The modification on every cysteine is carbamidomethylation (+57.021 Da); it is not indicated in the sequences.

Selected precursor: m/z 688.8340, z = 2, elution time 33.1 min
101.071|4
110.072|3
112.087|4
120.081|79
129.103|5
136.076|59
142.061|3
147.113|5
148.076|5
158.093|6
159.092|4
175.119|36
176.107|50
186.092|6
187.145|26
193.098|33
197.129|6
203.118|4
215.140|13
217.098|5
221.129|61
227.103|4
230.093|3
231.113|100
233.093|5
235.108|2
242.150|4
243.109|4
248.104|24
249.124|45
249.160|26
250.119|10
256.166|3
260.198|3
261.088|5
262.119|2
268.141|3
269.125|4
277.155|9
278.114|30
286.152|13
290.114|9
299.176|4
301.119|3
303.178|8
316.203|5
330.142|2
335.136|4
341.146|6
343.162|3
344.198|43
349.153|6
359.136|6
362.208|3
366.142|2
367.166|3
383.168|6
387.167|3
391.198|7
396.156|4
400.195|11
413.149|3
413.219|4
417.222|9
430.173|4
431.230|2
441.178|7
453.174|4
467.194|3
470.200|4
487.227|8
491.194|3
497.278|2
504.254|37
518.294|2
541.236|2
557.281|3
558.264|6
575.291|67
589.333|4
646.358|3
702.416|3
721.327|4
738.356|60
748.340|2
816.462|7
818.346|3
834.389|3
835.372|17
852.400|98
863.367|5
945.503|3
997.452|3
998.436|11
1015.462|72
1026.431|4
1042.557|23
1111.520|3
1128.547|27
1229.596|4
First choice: FTLYNYASNQR (99%)
Elemental formula: C62H89N17O19; Monoisotopic mass: 1375.6521 Da; Mass error: +1.0 ppm; Share of listed intensity explained: 76%; Bonds covered: 10 of 10; Order not fixed by the main ion series: none
Labelled peaks: 231.11: b2-H2O; 852.40: y7; 120.08: imm(F); 1015.46: y8; 575.29: y5; 221.13: a2; 738.36: y6; 136.08: imm(Y); 249.12: b2; 344.20: b3-H2O; 504.25: y4; 175.12: y1; 278.11: int YN; 1128.55: y9; 187.15: int TL-CO; 249.16: int LY-CO; 835.37: y7-NH3; 215.14: int TL; 286.15: y2-NH3; 998.44: y8-NH3; 400.20: y3-NH3; 250.12: int YN-CO; 417.22: y3; 277.16: int LY; 303.18: y2; 487.23: y4-NH3; 391.20: int LYN; 441.18: int YNY; 349.15: int NYA; 158.09: y1-NH3; 197.13: int TL-H2O; 558.26: y5-NH3; 101.07: imm(Q); 721.33: y6-NH3; 1229.60: y10; 243.11: int NQ; 112.09: imm(R-NH3); 834.39: y7-H2O; 362.21: b3; 1111.52: y9-NH3; 557.28: y5-H2O; 997.45: y8-H2O; 330.14: int SNQ; 235.11: int YA

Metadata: Sample source (organism): Homo sapiens. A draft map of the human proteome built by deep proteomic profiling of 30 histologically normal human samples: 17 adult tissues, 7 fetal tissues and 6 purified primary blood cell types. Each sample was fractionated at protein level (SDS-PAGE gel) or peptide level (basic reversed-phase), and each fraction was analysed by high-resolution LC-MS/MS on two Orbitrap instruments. The sample: clinical group: histologically normal; time: adult; material: monocytes; extract: basic reversed-phase peptide fractionation; method: basic reversed-phase fractionation, LTQ Orbitrap Velos; fraction: 17. The spectra were recorded with HCD fragmentation.